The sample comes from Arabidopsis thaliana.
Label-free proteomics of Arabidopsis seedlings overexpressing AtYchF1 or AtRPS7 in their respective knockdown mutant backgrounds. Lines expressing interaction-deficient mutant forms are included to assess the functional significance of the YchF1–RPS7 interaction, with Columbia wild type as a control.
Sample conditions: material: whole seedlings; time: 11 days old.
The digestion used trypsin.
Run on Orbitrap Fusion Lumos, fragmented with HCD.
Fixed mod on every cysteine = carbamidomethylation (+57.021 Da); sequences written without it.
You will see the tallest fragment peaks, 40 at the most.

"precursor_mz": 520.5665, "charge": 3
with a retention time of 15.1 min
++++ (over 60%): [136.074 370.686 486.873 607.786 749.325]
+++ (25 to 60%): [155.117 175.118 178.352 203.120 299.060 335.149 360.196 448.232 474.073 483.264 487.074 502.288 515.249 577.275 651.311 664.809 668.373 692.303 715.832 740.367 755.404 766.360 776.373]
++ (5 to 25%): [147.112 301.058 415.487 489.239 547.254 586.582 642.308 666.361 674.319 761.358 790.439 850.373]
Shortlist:
1. AKAEM[Oxidation]YTGDEICR (very strong, 99%)
Formula: C63H102N18O24S2 | Error: +1.3 ppm | Cleavages seen: 8 of 12 | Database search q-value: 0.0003 | Measured neutral mass: 1558.678 Da | Order taken from the database: A1-M5
Interpreted peaks: 136.074 Y immonium, 175.118 y1, 335.149 y2, 448.232 y3, 547.254 b5, 577.275 y4, 692.303 y5, 749.325 y6, 850.373 y7